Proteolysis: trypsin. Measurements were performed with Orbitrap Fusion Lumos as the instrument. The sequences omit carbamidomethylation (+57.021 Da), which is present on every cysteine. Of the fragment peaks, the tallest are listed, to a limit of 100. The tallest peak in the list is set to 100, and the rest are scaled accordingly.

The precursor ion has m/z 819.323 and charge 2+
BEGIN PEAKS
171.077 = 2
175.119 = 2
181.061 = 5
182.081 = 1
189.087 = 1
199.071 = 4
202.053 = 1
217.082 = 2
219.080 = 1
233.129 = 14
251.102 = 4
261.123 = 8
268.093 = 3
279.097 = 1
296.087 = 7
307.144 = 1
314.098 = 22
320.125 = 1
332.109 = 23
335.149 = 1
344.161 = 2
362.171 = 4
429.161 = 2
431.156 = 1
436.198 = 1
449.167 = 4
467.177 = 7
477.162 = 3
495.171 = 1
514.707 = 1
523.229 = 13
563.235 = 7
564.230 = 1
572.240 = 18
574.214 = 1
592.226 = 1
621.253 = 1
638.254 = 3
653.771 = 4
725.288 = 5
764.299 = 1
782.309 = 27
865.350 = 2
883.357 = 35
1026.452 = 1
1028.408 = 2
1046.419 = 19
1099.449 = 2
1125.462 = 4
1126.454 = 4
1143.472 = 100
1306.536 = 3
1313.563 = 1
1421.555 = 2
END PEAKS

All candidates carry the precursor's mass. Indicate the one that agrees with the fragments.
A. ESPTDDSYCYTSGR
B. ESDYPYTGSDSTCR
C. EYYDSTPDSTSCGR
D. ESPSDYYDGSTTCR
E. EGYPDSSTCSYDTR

B

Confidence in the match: very strong
Matched peaks: 175.119 = y1 | 189.087 = a2 | 199.071 = b2-H2O | 217.082 = b2 | 233.129 = YP-CO internal | 251.102 = DY-CO internal | 261.123 = YP internal | 279.097 = DY internal | 314.098 = b3-H2O | 332.109 = b3 | 335.149 = y2 | 344.161 = PYT-H2O internal | 362.171 = PYT internal | 436.198 = y3 | 467.177 = a4 | 477.162 = b4-H2O | 495.171 = b4 | 514.707 = y9-H2O++ | 523.229 = y4 | 563.235 = y10-H2O++ | 564.230 = a5 | 572.240 = y10++ | 574.214 = b5-H2O | 592.226 = b5 | 621.253 = PYTGSD internal | 638.254 = y5 | 653.771 = y11++ | 725.288 = y6 | 764.299 = y7-H2O | 782.309 = y7 | 865.350 = y8-H2O | 883.357 = y8 | 1028.408 = y9-H2O | 1046.419 = y9 | 1125.462 = y10-H2O | 1126.454 = y10-NH3 | 1143.472 = y10 | 1306.536 = y11 | 1421.555 = y12